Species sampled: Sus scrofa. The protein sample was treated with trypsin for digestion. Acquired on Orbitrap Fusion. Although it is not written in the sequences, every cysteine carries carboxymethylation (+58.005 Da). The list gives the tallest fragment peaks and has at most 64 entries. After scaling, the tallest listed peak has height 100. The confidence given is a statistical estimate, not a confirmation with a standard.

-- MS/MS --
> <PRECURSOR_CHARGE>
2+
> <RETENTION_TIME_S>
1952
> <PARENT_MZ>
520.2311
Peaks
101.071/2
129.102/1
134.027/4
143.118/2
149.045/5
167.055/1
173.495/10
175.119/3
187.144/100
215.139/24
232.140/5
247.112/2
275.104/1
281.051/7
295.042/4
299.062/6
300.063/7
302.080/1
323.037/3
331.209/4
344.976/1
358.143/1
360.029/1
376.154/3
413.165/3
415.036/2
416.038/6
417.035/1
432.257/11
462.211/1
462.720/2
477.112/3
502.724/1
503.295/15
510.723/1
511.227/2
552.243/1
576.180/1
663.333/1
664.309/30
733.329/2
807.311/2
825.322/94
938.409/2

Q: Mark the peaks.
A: 187.144 -> a(2); 825.322 -> y(7); 664.309 -> y(6); 215.139 -> b(2); 503.295 -> y(5); 432.257 -> y(4); 232.140 -> y(2); 331.209 -> y(3); 295.042 -> int(CC-CO); 376.154 -> b(3); 413.165 -> y(7)++; 323.037 -> int(CC); 175.119 -> y(1); 807.311 -> y(7)-H2O; 511.227 -> prec-H2O++; 247.112 -> int(LC-CO); 938.409 -> y(8); 275.104 -> int(LC); 358.143 -> b(3)-H2O

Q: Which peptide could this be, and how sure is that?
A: TLCCATVGR (prob. 99%)

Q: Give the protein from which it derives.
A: Fibrillin-1 (FBN1, Q9TV36), residues 207 to 215; the same sequence is also encoded elsewhere (other genes: 8).

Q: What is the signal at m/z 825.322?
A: The identity of the m/z 825.322 peak is y(7): the last 7 residues (CCATVGR), charge 1+.

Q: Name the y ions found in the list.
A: y1, y2, y3, y4, y5, y6, y7 and y8.

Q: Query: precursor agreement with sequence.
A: The theoretical m/z is 520.2310, which gives an error of +0.2 ppm.